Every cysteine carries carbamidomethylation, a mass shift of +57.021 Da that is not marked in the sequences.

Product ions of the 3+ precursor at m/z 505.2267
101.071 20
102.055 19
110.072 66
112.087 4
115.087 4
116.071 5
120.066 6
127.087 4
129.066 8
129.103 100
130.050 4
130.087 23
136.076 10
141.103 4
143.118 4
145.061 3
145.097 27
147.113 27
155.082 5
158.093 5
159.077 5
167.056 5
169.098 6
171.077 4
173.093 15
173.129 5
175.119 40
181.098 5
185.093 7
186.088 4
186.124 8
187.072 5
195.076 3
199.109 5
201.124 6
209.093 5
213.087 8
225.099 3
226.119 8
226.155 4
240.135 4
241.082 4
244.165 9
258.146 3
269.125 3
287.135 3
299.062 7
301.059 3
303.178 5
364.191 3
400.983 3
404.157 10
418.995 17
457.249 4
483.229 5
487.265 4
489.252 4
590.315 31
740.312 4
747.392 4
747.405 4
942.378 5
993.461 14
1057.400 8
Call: TAVGKDSDCYNQR (almost certain, 99%)
PTMs: only the fixed ones | Calculated mass: 1512.6627 Da | Precursor error: -2.9 ppm | Cleavages seen: 6 of 12 | Neutral mass: 1512.658 Da | Residues the ladder does not order: T1-A2, V3-K5, S7-D8, C9-N11
What each peak is:
101.071 20 imm. Q
102.055 19 unknown
110.072 66 unknown
112.087 4 imm. R-NH3
115.087 4 unknown
116.071 5 unknown
120.066 6 unknown
127.087 4 unknown
129.066 8 unknown
129.103 100 unknown
130.050 4 unknown
130.087 23 unknown
136.076 10 imm. Y
141.103 4 unknown
143.118 4 unknown
145.061 3 unknown
145.097 27 a2
147.113 27 unknown
155.082 5 b2-H2O
158.093 5 y1-NH3
159.077 5 unknown
167.056 5 unknown
169.098 6 unknown
171.077 4 unknown
173.093 15 b2
173.129 5 unknown
175.119 40 y1
181.098 5 unknown
185.093 7 unknown
186.088 4 unknown
186.124 8 unknown
187.072 5 unknown
195.076 3 unknown
199.109 5 unknown
201.124 6 unknown
209.093 5 unknown
213.087 8 unknown
225.099 3 unknown
226.119 8 unknown
226.155 4 unknown
240.135 4 unknown
241.082 4 unknown
244.165 9 a3
258.146 3 unknown
269.125 3 unknown
287.135 3 unknown
299.062 7 unknown
301.059 3 unknown
303.178 5 y2
364.191 3 unknown
400.983 3 unknown
404.157 10 unknown
418.995 17 unknown
457.249 4 unknown
483.229 5 unknown
487.265 4 unknown
489.252 4 unknown
590.315 31 unknown
740.312 4 y5
747.392 4 unknown
747.405 4 unknown
942.378 5 y7
993.461 14 unknown
1057.400 8 y8

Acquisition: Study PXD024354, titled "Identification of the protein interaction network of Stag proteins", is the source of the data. organism=Homo sapiens. Sample conditions: strain: HCT116 RAD21-mAID-mClover OsTIR1; material: chromatin-bound protein immunoprecipitate. The proteins had been digested by trypsin. Spectrometer: Q Exactive. Processing: isotope clusters collapsed and converted to charge 1; other peaks left as measured.